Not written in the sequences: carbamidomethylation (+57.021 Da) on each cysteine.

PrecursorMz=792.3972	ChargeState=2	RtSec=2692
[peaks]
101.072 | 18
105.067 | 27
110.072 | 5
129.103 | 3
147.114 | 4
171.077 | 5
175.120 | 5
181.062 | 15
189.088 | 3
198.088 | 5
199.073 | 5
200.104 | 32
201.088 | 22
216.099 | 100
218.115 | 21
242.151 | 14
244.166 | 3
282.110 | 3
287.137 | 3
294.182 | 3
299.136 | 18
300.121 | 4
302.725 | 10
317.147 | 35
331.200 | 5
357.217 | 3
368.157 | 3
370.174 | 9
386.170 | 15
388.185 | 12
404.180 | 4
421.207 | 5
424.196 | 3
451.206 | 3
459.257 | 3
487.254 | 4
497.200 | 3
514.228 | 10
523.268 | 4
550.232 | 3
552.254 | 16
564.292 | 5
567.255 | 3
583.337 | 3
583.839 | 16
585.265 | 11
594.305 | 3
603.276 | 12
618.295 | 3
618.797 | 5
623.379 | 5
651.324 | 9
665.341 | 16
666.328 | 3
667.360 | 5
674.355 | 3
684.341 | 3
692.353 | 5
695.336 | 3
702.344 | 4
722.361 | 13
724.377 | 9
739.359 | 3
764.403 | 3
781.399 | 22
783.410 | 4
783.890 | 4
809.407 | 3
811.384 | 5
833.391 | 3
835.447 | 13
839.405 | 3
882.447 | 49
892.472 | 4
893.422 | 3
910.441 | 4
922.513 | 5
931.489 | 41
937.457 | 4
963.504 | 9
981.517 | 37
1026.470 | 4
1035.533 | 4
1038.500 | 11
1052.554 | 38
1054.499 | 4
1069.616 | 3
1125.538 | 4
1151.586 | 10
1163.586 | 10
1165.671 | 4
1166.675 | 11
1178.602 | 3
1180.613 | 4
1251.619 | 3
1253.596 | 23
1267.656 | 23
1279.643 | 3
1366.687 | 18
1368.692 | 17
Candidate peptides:
  SQTSQAVTGGHAQIQA, probability 99%
Formula: C64H106N22O25
Calculated mass: 1582.7699 Da
Error: +6.2 ppm
Bond coverage: 13 of 15
Source protein: Cornulin (CRNN, Q9UBG3)
Protein positions: 276-291
Neutral mass: 1582.780 Da
Order taken from the database: S1-Q2, Q15-A16
Peak labels: immonium Q = 101.072, immonium H = 110.072, internal TS-H2O = 171.077, internal TS = 189.088, b2-H2O = 198.088, b2-NH3 = 199.073, y2-H2O = 200.104, y2-NH3 = 201.088, b2 = 216.099, y2 = 218.115, internal QI = 242.151, internal SQA = 287.137, b3-H2O = 299.136, b3-NH3 = 300.121, b3 = 317.147, y3 = 331.200, b4-H2O = 386.170, internal TSQA = 388.185, b4 = 404.180, y4 = 459.257, b5-H2O = 514.228, b6-H2O = 585.265, b6 = 603.276, b13-H2O++ = 618.295, y6 = 667.360, a7 = 674.355, b7-H2O = 684.341, b7 = 702.344, y7 = 724.377, b15-NH3++ = 739.359, y8 = 781.399, prec-NH3++ = 783.890, y9 = 882.447, y10-H2O = 963.504, y10 = 981.517, y11-NH3 = 1035.533, y11 = 1052.554, b11 = 1054.499, b12 = 1125.538, y12-NH3 = 1163.586, y12 = 1180.613, b13 = 1253.596, y13 = 1267.656, b14 = 1366.687, y14 = 1368.692

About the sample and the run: Source species: Homo sapiens. Conditions of this sample: material: saliva; clinical group: healthy. The experiment used HCD for fragmentation.